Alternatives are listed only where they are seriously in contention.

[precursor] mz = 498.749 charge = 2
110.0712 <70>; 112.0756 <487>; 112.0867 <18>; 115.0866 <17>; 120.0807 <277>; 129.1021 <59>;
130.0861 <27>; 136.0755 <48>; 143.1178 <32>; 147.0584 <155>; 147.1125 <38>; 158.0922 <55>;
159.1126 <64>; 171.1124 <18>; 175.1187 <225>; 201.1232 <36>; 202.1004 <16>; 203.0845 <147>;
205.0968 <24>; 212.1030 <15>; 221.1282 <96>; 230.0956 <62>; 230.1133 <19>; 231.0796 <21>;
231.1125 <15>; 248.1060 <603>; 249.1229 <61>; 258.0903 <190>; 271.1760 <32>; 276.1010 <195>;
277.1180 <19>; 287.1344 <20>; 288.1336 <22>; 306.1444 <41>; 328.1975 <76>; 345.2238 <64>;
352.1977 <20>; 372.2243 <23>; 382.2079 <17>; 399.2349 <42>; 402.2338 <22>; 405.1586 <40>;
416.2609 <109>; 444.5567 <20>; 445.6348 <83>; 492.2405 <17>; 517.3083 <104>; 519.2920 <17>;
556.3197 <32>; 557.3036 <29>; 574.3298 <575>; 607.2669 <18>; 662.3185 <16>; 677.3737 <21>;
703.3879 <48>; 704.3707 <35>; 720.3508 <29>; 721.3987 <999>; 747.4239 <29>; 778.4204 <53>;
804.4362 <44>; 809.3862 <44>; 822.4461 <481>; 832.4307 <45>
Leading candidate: [Carbamyl]-MTFGTAGLR (0.99)
Calculated monoisotopic mass: 995.4859 Da
Cleavages seen: 7 of 8
Species: Homo sapiens
Order taken from the database: G7-L8
Peak labels:
mz,ion
721.3987,y7
248.1060,a2
574.3298,y6
822.4461,y8
120.0807,immonium F
175.1187,y1
276.1010,b2
258.0903,b2-H2O
147.0584,a1
416.2609,y4
517.3083,y5
221.1282,internal TF-CO
328.1975,y3-NH3
345.2238,y3
249.1229,internal TF
158.0922,y1-NH3
703.3879,y7-H2O
804.4362,y8-H2O
399.2349,y4-NH3
306.1444,internal TFG
405.1586,b3-H2O
704.3707,y7-NH3
556.3197,y6-H2O
271.1760,y2-NH3
143.1178,internal GL-CO
557.3036,y6-NH3
205.0968,internal FG
288.1336,internal TFG-H2O
352.1977,y7-H2O++
287.1344,internal GTAG
230.1133,internal GTA
171.1124,internal GL
112.0867,immonium R-NH3
212.1030,internal GTA-H2O
231.1125,internal TF-H2O

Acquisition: Organism(s): Homo sapiens. The sample: clinical group: histologically normal; time: fetal; material: brain; extract: SDS-PAGE gel protein fractionation; method: gel fractionation, LTQ Orbitrap Velos; fraction: 11. Digest: trypsin. Dissociation method: HCD.